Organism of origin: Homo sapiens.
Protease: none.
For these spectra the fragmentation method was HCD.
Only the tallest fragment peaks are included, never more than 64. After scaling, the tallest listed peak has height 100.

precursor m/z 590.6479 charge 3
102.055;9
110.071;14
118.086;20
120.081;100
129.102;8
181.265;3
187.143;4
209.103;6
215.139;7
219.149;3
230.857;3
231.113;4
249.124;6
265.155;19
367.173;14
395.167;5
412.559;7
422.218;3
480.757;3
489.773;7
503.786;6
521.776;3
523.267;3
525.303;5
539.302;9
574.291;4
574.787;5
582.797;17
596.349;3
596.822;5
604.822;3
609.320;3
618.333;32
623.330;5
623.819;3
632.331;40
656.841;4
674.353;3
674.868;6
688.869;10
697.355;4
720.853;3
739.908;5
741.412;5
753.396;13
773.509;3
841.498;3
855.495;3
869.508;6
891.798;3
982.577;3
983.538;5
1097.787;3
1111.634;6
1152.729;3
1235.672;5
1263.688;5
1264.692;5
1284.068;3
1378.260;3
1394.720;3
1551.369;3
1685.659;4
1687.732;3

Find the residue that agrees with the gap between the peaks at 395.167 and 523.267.
A difference of 128.100 is observed; it matches lysine (K), residue mass 128.095.

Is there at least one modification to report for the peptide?
No, none to report.

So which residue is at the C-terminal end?
Valine [V].

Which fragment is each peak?
102.055 (immonium E); 110.071 (immonium H); 118.086 (y1); 120.081 (immonium F); 209.103 (AH internal); 265.155 (y2); 367.173 (a4); 395.167 (b4); 480.757 (b9-H2O++); 523.267 (b5); 574.291 (b11-NH3++); 574.787 (b11-NH3++ 13C); 582.797 (b11++); 623.330 (b12-H2O++); 623.819 (b12-NH3++); 632.331 (b12++); 688.869 (b13++); 753.396 (b14++)

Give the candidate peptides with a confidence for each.
#1 ADAHKGRKNEGVIEFV - 99%

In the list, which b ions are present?
b4, b5, b11, b12, b13 and b14.

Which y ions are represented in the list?
y1 and y2.

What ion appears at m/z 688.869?
The peak at m/z 688.869 comes from b13++, that is, the first 13 residues (ADAHKGRKNEGVI), charge 2+.

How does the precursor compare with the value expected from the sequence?
The deviation from the calculated m/z of 590.6480 is -0.1 ppm.